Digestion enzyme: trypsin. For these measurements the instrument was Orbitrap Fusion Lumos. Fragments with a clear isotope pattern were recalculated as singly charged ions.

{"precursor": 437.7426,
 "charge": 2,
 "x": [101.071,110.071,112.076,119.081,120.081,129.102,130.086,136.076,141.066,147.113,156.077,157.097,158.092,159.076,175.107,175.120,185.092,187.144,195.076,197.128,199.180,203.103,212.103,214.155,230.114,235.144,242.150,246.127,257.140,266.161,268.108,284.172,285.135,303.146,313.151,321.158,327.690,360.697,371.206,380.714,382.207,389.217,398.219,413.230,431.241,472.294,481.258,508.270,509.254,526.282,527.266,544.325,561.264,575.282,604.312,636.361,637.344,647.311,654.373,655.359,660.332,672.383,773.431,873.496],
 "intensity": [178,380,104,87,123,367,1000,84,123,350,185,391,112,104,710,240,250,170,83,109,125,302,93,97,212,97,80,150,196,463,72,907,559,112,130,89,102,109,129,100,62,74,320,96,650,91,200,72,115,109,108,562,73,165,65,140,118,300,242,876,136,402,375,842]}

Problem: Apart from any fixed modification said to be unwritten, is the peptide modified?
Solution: The answer is no.

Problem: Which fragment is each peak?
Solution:
  147.113 y1 +K
  284.172 y2 +H
  431.241 y3 +F
  544.325 y4 +I
  672.383 y5 +Q
  773.431 y6 +T
  203.103 b2 +TT
  129.102 y1-H2O
  130.086 y1-NH3
  266.161 y2-H2O
  413.230 y3-H2O
  655.359 y5-NH3
  185.092 b2-H2O
  313.151 b3-H2O
  175.107 a2
  212.103 int TQ-H2O
  214.155 int QI-CO
  230.114 int TQ
  242.150 int QI
  257.140 int FH-CO
  285.135 int FH
  389.217 int QIF
  398.219 int IFH
  101.071 immonium Q
  110.071 immonium H
  120.081 immonium F

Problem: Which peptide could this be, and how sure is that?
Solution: {"TTQIFHK": 0.99}

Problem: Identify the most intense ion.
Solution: You are looking at y1-NH3 at m/z 130.086, which corresponds to the last residue (K), charge 1+ after loss of ammonia.

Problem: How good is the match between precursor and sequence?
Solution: The mass error is -0.2 ppm, as the calculated m/z is 437.7427.

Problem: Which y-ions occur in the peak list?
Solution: y1, y2, y3, y4, y5 and y6.

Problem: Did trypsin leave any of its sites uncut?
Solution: No, none.